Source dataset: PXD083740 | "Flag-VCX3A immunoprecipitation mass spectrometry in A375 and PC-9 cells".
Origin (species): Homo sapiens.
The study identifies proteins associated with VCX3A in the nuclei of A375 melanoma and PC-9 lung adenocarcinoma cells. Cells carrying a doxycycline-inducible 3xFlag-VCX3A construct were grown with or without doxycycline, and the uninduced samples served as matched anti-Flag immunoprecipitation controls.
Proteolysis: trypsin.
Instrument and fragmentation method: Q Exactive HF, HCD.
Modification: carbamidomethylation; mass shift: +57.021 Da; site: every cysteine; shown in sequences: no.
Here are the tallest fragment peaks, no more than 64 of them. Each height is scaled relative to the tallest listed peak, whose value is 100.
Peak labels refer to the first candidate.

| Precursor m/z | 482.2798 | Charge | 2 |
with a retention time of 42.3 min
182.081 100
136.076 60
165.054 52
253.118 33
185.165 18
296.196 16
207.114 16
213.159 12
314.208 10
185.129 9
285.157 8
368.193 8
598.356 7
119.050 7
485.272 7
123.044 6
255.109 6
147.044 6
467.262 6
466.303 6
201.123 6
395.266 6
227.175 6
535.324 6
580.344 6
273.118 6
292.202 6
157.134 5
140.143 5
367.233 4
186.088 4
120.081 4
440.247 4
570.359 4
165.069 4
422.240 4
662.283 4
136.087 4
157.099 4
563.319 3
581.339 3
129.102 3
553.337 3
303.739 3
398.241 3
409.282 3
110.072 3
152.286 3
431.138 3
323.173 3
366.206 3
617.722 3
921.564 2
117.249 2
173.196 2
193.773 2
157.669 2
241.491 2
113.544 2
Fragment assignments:
internal VG-CO 129.102
Y immonium 136.076
internal VG 157.099
internal IA-CO 157.134
y1 182.081
internal IA 185.129
a2 185.165
internal GQ 186.088
internal SI 201.123
b2 213.159
internal II 227.175
y2 253.118
internal GQS-H2O 255.109
internal GQS 273.118
internal VGQ 285.157
internal SII-H2O 296.196
internal SII 314.208
y3 366.206
b4 398.241
b5-H2O 467.262
b5 485.272
a6 570.359
b6-H2O 580.344
b6 598.356
Proposed peptides:
1. LVGQSIIAY (almost certain, 99%)
Mods: none; Calculated mass: 962.5437 Da; Share of listed intensity explained: 64%; Organism: Homo sapiens; Neutral mass: 962.545 Da; Peptide ends: one end was not made by the enzyme; Order not shown by the fragments: L1-V2, G3-Q4